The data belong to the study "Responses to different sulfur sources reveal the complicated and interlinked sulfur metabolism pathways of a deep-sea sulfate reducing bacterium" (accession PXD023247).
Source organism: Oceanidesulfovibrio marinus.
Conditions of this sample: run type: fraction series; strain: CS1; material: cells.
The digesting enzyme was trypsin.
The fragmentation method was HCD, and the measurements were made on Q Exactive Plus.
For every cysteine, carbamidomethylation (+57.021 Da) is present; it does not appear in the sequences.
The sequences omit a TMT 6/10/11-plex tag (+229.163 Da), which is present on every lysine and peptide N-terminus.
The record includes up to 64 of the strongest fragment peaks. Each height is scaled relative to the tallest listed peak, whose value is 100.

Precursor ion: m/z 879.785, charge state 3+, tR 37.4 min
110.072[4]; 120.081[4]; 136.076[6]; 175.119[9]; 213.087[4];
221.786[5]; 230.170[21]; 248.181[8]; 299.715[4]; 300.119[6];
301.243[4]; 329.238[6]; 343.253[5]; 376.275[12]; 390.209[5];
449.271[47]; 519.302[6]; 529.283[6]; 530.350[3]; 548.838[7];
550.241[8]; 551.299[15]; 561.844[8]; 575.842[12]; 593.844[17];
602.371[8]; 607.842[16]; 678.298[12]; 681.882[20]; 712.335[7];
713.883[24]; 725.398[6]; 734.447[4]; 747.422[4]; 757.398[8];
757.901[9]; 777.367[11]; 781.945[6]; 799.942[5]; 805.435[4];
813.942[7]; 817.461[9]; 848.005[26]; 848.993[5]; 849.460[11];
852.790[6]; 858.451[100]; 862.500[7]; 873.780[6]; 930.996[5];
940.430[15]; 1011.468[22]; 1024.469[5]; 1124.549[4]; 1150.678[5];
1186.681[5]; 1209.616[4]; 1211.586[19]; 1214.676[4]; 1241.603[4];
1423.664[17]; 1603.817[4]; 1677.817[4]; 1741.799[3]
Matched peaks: 175.119 y1 | 390.209 y4 | 550.241 y5 | 678.298 y6 | 777.367 y7 | 940.430 y8 | 1011.468 y9 | 1124.549 y10 | 1211.586 y11 | 1423.664 y13 | 712.335 y13^2 | 329.238 b1 | 299.715 b3^2 | 449.271 b6^2 | 551.299 b8^2 | 1214.676 b9 | 607.842 b9^2 | 713.883 b11^2 | 757.398 b12^2 | 813.942 b13^2 | 849.460 b14^2 | 930.996 b15^2 | 1150.678 b9-CH4SO | 301.243 a1 | 1186.681 a9 | 858.451 p-CH4SO^3 | 873.780 p-H2O^3 | 213.087 internal PD | 300.119 internal PSD | 136.076 imm. Y | 230.170 cleaved tag | 757.901 b12^2 13C
Peptide candidates:
* VLRPSDGM[+15.9949]IPDSIAYVQCAGSR: 99%
Formula: C109[13C]4H186N31[15N]O36S2; Monoisotopic mass: 2636.3253 Da; Bonds covered: 14 of 21; Neutral mass: 2636.333 Da; Residues the ladder does not order: L2-R3, P4-D6, G7-M8, P10-D11, A19-S21